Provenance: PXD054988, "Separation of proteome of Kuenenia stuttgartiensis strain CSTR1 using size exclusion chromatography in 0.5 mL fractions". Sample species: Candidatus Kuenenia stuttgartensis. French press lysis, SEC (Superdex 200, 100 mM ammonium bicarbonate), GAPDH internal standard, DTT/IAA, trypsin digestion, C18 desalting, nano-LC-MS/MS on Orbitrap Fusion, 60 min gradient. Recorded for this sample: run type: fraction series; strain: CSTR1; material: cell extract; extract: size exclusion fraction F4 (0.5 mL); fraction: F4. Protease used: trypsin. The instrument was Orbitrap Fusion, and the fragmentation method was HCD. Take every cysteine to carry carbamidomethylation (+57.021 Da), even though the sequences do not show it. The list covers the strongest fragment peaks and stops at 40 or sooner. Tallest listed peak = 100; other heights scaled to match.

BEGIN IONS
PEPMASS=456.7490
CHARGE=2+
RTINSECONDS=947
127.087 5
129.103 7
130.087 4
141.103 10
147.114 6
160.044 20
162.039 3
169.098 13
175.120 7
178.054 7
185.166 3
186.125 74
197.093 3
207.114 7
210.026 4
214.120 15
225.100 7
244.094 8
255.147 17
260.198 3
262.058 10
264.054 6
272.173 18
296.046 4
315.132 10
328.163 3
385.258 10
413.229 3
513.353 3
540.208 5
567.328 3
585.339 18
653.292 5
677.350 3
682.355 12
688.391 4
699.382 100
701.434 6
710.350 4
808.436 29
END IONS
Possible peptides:
* NVNEALPR (confident)
Elemental formula: C38H65N13O13; Mass error: +1.1 ppm; Share of listed intensity explained: 62%; Bond coverage: 5 of 7; Source protein: RNA binding protein (rdb1, Q1PYP7); Species: Kuenenia stuttgartiensis; Precursor neutral mass: 911.483 Da; Termini: one end was not made by the enzyme
Fragment matches:
  699.382 y6
  186.125 a2
  272.173 y2
  585.339 y5
  255.147 y2-NH3
  214.120 b2
  682.355 y6-NH3
  315.132 internal-NEA
  385.258 y3
  244.094 internal-NE
  175.120 y1
  567.328 y5-H2O
  197.093 b2-NH3
  328.163 b3